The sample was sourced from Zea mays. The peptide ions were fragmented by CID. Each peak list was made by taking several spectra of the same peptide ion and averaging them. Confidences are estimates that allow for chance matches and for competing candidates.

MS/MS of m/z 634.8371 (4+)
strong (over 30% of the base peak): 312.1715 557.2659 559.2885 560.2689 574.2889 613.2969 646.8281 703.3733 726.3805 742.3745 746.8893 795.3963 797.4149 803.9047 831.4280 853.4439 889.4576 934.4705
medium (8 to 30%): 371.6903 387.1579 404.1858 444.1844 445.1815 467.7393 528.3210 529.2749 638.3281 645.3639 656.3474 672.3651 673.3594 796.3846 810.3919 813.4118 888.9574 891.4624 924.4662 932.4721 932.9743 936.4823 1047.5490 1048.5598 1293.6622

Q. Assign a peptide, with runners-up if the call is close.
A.
1) QGFAGLVSAVNSLSSAIHALVSDHR	99%

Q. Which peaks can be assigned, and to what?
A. 797.41 (y7), 803.90 (y15^2), 646.83 (y12^2), 574.29 (b6), 934.47 (y8), 746.89 (y14^2), 312.17 (y2), 726.38 (y6), 703.37 (y13^2), 742.37 (b8-18), 557.27 (b6-17), 795.40 (y15-17^2), 831.43 (b9), 853.44 (y16^2), 613.30 (y5), 444.18 (b5-17), 932.97 (y18^2 isotope), 673.36 (b7), 813.41 (b9-18), 467.74 (y8^2), 387.16 (b4-17), 1048.56 (y9 isotope), 1047.55 (y9), 932.47 (y18^2), 645.36 (a7), 445.18 (b5-17 isotope), 888.96 (y17^2), 404.19 (b4)

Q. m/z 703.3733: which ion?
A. m/z: 703.3733 | Ion: y13^2 | Description: the last 13 residues (LSSAIHALVSDHR), charge 2+

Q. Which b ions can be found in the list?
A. b4, b6, b7 and b9.

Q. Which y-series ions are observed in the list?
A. y2, y5, y6, y7, y8, y9, y12, y13, y14, y15, y16, y17 and y18.